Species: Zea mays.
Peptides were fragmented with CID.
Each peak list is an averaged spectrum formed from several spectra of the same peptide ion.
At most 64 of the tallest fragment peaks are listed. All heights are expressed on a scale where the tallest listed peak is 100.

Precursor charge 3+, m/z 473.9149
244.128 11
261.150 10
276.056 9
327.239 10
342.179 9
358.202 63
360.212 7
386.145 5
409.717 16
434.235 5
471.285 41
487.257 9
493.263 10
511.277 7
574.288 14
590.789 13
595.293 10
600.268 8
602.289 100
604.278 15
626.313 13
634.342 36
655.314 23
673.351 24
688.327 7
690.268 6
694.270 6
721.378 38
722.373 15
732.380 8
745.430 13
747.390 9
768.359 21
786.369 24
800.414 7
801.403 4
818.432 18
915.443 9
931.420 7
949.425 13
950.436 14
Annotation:
  261.15 y2
  358.20 y3
  471.29 y4
  634.34 y5
  721.38 y6
  818.43 y7
  409.72 y7²⁺
  327.24 b3
  487.26 b4
  602.29 b5
  786.37 b7
  949.43 b8
  244.13 y2-NH3
  800.41 y7-H2O
  801.40 y7-NH3
  915.44 y8-H2O
  768.36 b7-H2O
  931.42 b8-H2O
  574.29 a5
  276.06 internal-C[+57.0215]D
  722.37 y6 iso1
  950.44 b8 iso1
First choice: KVVC[+57.0215]DPSYLPNK (confident)
Modified residues: carbamidomethylation on C4
Formula: C63H102N16O19S
Monoisotopic mass: 1418.7228 Da
Intensity explained: 71%
Bond coverage: 8 of 11
Order taken from the database: K1-V3, N11-K12